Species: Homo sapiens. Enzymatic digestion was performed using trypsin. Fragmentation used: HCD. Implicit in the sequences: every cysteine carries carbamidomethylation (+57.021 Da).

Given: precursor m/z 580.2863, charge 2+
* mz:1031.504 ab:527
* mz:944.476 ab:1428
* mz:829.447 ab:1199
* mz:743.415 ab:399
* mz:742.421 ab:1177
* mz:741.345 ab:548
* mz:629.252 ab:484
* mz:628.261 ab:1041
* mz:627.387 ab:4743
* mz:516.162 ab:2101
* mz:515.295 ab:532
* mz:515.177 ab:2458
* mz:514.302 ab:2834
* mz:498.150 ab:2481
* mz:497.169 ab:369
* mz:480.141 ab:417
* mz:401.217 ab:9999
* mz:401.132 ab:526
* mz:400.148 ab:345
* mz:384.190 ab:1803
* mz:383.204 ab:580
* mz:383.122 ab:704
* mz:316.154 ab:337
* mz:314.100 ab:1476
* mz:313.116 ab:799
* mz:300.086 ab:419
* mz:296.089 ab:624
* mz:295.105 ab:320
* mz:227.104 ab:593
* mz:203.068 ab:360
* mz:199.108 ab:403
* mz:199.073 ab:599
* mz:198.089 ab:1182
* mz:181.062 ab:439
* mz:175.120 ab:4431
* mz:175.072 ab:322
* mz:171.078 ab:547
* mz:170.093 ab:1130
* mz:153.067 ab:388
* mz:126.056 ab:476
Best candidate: QSDSDLIPER, 0.99
Calculated monoisotopic mass: 1158.5517 Da | Precursor mass error: +5.5 ppm | Matched intensity: 82% | Source protein: TBC1 domain family member 14 (TBC1D14, Q9P2M4) | Position in protein: 90-99 | Protein's organism: Homo sapiens
Fragment annotation: {"y1": 175.120, "y3": 401.217, "y4": 514.302, "y5": 627.387, "y6": 742.421, "y7": 829.447, "y8": 944.476, "y9": 1031.504, "y3-H2O": 383.204, "y3-NH3": 384.190, "b2-H2O": 198.089, "b2-NH3": 199.073, "b3-H2O": 313.116, "b3-NH3": 314.100, "b4-H2O": 400.148, "b4-NH3": 401.132, "b5-H2O": 515.177, "b5-NH3": 516.162, "b6-H2O": 628.261, "b6-NH3": 629.252, "b7-H2O": 741.345, "internal SD-CO": 175.072, "internal PE-CO": 199.108, "internal SD": 203.068, "internal PE": 227.104, "internal SDL": 316.154}